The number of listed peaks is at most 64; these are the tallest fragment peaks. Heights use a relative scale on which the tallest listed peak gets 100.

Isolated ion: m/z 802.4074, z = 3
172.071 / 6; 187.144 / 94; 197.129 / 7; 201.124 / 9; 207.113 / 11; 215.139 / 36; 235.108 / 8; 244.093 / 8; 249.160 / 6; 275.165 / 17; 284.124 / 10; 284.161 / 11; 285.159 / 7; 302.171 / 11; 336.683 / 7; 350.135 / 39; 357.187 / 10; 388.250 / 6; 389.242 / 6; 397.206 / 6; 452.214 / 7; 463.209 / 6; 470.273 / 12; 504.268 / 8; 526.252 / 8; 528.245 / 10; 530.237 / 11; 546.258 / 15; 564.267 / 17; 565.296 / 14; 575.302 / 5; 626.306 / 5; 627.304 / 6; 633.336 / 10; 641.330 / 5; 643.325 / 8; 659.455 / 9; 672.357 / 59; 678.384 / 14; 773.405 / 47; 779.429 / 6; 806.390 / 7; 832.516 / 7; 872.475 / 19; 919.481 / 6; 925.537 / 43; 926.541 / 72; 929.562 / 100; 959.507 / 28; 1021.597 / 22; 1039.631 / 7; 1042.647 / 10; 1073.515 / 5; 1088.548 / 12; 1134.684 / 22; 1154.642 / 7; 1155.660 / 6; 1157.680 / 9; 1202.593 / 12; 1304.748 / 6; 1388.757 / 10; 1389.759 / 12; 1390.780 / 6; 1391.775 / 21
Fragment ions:
m/z 284.124: int. PAD
m/z 285.159: int. IGN
m/z 336.683: y6++
m/z 389.242: y3
m/z 470.273: int. NK(+114.04)L
m/z 504.268: y4
m/z 526.252: int. PADLE
m/z 530.237: b3
m/z 575.302: y5
m/z 633.336: int. NK(+114.04)LY
m/z 643.325: b4
m/z 672.357: y6
m/z 773.405: y7
m/z 806.390: b5
m/z 872.475: y8
m/z 919.481: b6
m/z 959.507: y9
m/z 1073.515: b8-NH3
m/z 1088.548: y10
m/z 1202.593: y11
Sequences that fit:
- (+42.01)-MNK(+114.04)LYIGNLNESVTPADLEK [confident, 99%]
Mods: acetylation on the N-terminus and a diglycine remnant of ubiquitin on K3
Calculated mass: 2404.1944 Da
Share of listed intensity explained: 28%
Bonds covered: 13 of 19
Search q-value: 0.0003

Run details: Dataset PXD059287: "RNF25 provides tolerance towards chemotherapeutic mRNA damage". Sample origin: Homo sapiens. Sample conditions: strain: HAP1; material: cells; dose: 5 µM; time: 4 hours; extract: diGly (ubiquitin remnant) peptide enrichment. Peptides were produced with trypsin as the protease. Data were collected with HCD fragmentation on Q Exactive Plus.